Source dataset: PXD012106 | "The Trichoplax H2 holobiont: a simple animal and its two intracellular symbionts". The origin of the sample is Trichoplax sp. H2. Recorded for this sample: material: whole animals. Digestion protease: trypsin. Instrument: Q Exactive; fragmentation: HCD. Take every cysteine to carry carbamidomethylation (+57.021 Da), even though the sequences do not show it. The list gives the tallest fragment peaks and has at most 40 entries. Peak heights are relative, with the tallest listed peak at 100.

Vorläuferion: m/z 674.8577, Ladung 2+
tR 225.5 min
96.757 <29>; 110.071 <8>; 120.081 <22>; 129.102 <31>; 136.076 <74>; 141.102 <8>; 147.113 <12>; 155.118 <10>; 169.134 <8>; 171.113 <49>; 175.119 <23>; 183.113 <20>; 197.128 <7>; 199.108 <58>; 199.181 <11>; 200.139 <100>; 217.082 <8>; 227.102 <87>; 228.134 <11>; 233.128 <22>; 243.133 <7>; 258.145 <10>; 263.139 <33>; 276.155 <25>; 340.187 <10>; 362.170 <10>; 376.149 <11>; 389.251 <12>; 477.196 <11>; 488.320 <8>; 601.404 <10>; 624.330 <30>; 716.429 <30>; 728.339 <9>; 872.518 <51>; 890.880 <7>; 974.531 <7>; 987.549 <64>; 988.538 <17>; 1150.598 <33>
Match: TPYDGVDLVTIR
Conf.: confident
Modifications: none; Formula: C60H97N15O20; Monoisotopic mass: 1347.7034 Da; Share of listed intensity explained: 47%; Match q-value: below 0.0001; Neutral mass: 1347.701 Da; Order not shown by the fragments: G5-V6, T10-I11
Peak labels: imm. Y 136.076, a2 171.113, y1 175.119, b2 199.108, b3 362.170, PYD internal 376.149, y3 389.251, b4 477.196, y4 488.320, y5 601.404, y11++ 624.330, y6 716.429, y8 872.518, y9 987.549, y10 1150.598